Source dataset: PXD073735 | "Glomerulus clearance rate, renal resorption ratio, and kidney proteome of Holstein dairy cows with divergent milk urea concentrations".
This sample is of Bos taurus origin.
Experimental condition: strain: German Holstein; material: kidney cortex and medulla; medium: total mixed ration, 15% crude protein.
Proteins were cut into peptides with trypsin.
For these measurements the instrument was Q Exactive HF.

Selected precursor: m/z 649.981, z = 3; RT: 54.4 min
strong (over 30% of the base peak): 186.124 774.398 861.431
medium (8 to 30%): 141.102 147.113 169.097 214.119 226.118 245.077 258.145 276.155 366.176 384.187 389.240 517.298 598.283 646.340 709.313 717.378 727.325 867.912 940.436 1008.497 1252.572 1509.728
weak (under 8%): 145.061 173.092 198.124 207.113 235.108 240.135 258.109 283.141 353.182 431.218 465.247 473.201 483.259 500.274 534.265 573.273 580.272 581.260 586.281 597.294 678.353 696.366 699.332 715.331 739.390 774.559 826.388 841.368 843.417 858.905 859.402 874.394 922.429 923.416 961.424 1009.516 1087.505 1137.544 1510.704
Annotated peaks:
y1 +K	147.11
y2 +E	276.16
y3 +L	389.24
y4 +Q	517.30
y5 +E	646.34
y6 +A	717.38
y7 +G	774.40
y8 +S	861.43
y8^2+	431.22
y9 +F	1008.50
y10 +E	1137.54
y11 +D	1252.57
y16^2+	867.91
b2 +NV	214.12
b6	597.29
b7 +V	696.37
b9 +DE	940.44
b10 +F	1087.51
y2-H2O	258.15
y4-NH3	500.27
y8-H2O	843.42
y16-H2O^2+	858.91
y16-NH3^2+	859.40
b6-NH3	580.27
b7-H2O	678.35
b9-H2O	922.43
b9-NH3	923.42
a2	186.12
int. SG	145.06
int. PQ-CO	198.12
int. FS-CO	207.11
int. PQ	226.12
int. FS	235.11
int. DE	245.08
int. EQ	258.11
int. PQG	283.14
int. PQGT	384.19
int. PQGTV	483.26
int. PQGTVD	598.28
Call: NVPQGTVDEFSGAEQLEK
Assignment confidence: 99%
Mods: none
Monoisotopic mass: 1946.9222 Da
Matched intensity: 78%
From protein: Xaa-Pro aminopeptidase 2 (XPNPEP2, E1B735)
Protein's organism: Bos taurus
Neutral mass: 1946.921 Da
Order taken from the database: N1-V2, P3-T6